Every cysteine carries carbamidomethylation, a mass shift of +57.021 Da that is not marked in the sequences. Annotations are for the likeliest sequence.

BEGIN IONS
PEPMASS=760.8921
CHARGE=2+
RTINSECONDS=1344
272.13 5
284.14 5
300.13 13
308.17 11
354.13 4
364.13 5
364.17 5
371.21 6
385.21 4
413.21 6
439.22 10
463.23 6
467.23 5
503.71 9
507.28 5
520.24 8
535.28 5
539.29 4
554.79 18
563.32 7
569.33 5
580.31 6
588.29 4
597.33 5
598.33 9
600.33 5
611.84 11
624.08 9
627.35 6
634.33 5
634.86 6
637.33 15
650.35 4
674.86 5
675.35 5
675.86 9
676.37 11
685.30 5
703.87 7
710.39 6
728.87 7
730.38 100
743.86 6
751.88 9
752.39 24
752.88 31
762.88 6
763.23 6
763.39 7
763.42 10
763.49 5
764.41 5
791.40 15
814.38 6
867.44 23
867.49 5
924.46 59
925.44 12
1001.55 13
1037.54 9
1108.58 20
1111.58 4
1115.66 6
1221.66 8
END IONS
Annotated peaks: 463.23 [y5], 520.24 [y6], 730.38 [y8], 867.44 [y9], 924.46 [y10], 1037.54 [y11], 1108.58 [y12], 554.79 [y12(2+)], 1221.66 [y13], 703.87 [y16(2+)], 300.13 [b4], 413.21 [b5], 597.33 [b7], 791.40 [b9], 1001.55 [b11], 467.23 [b6-17], 580.31 [b7-17], 637.33 [b8-17], 272.13 [a4], 763.42 [a9], 751.88 [parent-18(2+)], 752.39 [parent-17(2+)], 308.17 [int(LGH)], 752.88 [parent-17(2+) isotope]
Candidate: NGGAIALGHPLGGSGSR
P(correct): 0.99
Mods: none | Elemental formula: C63H105N23O21 | Monoisotopic mass: 1519.7855 Da | Precursor mass error: -10.4 ppm | Bonds covered: 9 of 16 | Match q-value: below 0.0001 | Order taken from the database: G2-A4, P10-L11, G13-R17

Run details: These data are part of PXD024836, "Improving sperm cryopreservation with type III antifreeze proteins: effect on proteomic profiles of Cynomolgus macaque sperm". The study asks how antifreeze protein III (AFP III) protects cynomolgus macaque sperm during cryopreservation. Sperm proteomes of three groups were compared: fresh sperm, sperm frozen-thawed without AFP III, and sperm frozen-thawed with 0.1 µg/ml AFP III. Recorded for this sample: organism: Macaca fascicularis; material: sperm. Proteolytic enzyme: trypsin. Instrument of acquisition: timsTOF Pro.